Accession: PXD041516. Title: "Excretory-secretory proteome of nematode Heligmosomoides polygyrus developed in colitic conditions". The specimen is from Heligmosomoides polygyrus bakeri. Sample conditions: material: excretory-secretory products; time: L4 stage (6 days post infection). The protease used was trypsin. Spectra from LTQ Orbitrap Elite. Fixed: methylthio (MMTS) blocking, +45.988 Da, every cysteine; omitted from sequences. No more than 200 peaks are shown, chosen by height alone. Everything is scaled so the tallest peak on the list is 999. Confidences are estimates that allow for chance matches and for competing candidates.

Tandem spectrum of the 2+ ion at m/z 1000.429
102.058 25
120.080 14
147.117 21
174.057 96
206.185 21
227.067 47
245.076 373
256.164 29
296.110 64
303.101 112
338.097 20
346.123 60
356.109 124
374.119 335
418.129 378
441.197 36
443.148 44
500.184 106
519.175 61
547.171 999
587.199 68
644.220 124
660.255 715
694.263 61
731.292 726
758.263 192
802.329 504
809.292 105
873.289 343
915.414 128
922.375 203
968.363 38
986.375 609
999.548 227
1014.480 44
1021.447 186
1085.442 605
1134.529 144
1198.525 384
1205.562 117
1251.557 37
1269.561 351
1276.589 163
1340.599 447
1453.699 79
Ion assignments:
- y2, 296.110
- y3, 443.148
- y5, 587.199
- y6, 644.220
- y7, 758.263
- y8, 873.289
- y9, 986.375
- y10, 1085.442
- y11, 1198.525
- y12, 1269.561
- y13, 1340.599
- b1, 174.057
- b2, 303.101
- b3, 418.129
- b4, 547.171
- b5, 660.255
- b6, 731.292
- b7, 802.329
- b8, 915.414
- b9, 1014.480
- y7-CH4SO, 694.263
- y8-CH4SO, 809.292
- y9-CH4SO, 922.375
- y9-H2O, 968.363
- y10-CH4SO, 1021.447
- y11-CH4SO, 1134.529
- y12-CH4SO, 1205.562
- y12-H2O, 1251.557
- a4, 519.175
- internal-ED-H2O, 227.067
- internal-ED, 245.076
- internal-IAA, 256.164
- internal-EDE-H2O, 356.109
- internal-EDE, 374.119
Match: (ac)-MEDEIAALVIDNGSGM(ox)CK (very strong)
Theoretical neutral mass: 1998.8407 Da; Intensity explained: 92%; Cleavages seen: 15 of 17; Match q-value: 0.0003; Source protein: UCR_hinge domain-containing protein (HPBE_LOCUS17612, A0A183G774); Residues the ladder does not order: S14-G15, C17-K18